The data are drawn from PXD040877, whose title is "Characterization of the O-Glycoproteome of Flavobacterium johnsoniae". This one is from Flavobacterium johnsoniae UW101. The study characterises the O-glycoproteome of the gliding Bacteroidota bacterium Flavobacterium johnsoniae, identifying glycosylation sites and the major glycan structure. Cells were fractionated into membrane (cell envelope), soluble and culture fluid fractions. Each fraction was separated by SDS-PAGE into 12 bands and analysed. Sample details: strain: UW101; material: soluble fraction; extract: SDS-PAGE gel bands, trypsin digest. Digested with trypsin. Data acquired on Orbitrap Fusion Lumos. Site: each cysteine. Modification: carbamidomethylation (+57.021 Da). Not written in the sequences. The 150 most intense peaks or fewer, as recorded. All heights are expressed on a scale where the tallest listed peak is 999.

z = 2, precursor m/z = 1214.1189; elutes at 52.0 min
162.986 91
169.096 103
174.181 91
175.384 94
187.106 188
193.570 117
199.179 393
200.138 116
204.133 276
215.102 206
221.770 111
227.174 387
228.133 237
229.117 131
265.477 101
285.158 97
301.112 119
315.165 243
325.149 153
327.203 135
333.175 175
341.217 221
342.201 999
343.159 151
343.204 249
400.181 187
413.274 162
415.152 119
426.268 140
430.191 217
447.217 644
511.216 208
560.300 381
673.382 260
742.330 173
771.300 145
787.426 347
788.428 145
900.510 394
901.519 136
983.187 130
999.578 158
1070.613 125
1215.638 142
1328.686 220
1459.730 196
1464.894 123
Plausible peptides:
  IIDVQGDNIMEEAVLNLINEGK [99%]
Mods: none; Chemical formula: C104H175N27O37S; Calculated monoisotopic mass: 2426.2363 Da; Mass error: -5.4 ppm; Explained intensity: 78%; Backbone bonds with an ion: 13 of 21; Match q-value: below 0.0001; Source protein: Transcriptional regulator, GntR family (Fjoh_4138, A5FCC5); Position in protein: 345-366; Taxon: Flavobacterium johnsoniae; Measured neutral mass: 2426.223 Da; Order taken from the database: V4-I9, G21-K22
Explained peaks: y(2) at 204.133, y(3) at 333.175, y(4) at 447.217, y(5) at 560.300, y(6) at 673.382, y(7) at 787.426, y(8) at 900.510, y(9) at 999.578, y(10) at 1070.613, y(12) at 1328.686, y(13) at 1459.730, b(2) at 227.174, b(3) at 342.201, y(2)-NH3 at 187.106, y(3)-H2O at 315.165, y(4)-NH3 at 430.191, a(2) at 199.179, int VQ-CO at 200.138, int DV at 215.102, int VQ at 228.133, int ID at 229.117, int QGD at 301.112, int VLN at 327.203, int LNL at 341.217, int DVQ at 343.159, int DVQG at 400.181, int QGDN at 415.152, b(3) isotope at 343.204, y(7) isotope at 788.428, y(8) isotope at 901.519